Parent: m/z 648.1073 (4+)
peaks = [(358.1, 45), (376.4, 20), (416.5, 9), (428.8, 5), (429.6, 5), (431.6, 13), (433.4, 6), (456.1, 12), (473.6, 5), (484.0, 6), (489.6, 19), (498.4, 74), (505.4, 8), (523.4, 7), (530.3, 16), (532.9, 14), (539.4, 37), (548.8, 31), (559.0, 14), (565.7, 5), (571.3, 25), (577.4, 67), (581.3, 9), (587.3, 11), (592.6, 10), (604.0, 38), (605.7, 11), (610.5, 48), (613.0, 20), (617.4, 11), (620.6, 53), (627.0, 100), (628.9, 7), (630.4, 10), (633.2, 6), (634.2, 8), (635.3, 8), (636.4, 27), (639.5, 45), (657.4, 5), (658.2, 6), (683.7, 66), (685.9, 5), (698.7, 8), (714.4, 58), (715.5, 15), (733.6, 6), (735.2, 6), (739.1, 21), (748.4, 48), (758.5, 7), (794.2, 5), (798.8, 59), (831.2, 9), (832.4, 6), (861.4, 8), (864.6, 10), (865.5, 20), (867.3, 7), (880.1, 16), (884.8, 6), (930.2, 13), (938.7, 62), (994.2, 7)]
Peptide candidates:
- [TMT6plex]-EM[Oxidation]NPNYTEFK[TMT6plex]FPQIK[TMT6plex] [secure]
Elemental formula: C111[13C]12H188N23[15N]3O32S | Monoisotopic mass: 2588.3917 Da | Mass error: +3.2 ppm | Observed mass: 2588.400 Da | Stretches of unproven order: E1-N3, P4-N5, F9-K10
Peak labels: y1 = 376.4; y2 = 489.6; y3 = 617.4; y4 = 714.4; y4^2+ = 358.1; y5^2+ = 431.6; y7^2+ = 683.7; y8^2+ = 748.4; y9^2+ = 798.8; y9^3+ = 532.9; y10^2+ = 880.1; y10^3+ = 587.3; b3 = 620.6; b8^2+ = 613.0; b11^2+ = 938.7; b7-18^2+ = 539.4; b8-18^2+ = 604.0; y4 isotope = 715.5

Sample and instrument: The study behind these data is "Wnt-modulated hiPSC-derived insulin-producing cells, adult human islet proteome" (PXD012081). The sample derives from Homo sapiens. Conditions of this sample: run type: fraction series; material: hiPSC-derived pancreatic endocrine cells and adult pancreatic islets (mixed in TMT pool); extract: basic pH reversed-phase peptide fraction. Protease used: trypsin. Recorded with CID fragmentation (instrument: Orbitrap Fusion). Fragment masses are of low resolution, good to about 0.5 m/z.